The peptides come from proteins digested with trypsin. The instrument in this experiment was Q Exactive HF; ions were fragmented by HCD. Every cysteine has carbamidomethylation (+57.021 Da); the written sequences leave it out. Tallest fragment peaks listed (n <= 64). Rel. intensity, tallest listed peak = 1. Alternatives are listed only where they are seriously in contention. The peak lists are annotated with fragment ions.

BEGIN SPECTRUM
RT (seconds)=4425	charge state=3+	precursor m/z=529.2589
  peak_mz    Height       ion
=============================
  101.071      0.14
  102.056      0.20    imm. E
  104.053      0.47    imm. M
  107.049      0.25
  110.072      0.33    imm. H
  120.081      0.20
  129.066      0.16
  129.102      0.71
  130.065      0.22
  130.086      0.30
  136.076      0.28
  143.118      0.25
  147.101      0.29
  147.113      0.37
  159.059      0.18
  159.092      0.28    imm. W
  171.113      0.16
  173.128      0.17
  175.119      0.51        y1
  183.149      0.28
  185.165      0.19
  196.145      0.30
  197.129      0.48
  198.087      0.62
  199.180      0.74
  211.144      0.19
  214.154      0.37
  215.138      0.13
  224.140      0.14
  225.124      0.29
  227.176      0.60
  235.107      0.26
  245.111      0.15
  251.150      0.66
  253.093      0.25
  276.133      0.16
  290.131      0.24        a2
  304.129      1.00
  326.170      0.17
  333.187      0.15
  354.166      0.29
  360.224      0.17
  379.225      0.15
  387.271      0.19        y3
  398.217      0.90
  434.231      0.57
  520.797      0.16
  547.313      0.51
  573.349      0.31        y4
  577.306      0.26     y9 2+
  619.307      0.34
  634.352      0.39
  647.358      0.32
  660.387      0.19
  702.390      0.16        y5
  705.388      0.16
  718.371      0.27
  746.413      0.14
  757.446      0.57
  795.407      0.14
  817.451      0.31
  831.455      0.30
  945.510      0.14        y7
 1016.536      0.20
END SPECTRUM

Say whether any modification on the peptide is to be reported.
No, none to report.

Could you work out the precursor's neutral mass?
M = (m/z − 1.00728) × 3 = 1584.755 Da.

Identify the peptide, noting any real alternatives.
MWDHADKEWLVR
Match confidence: confident, 99%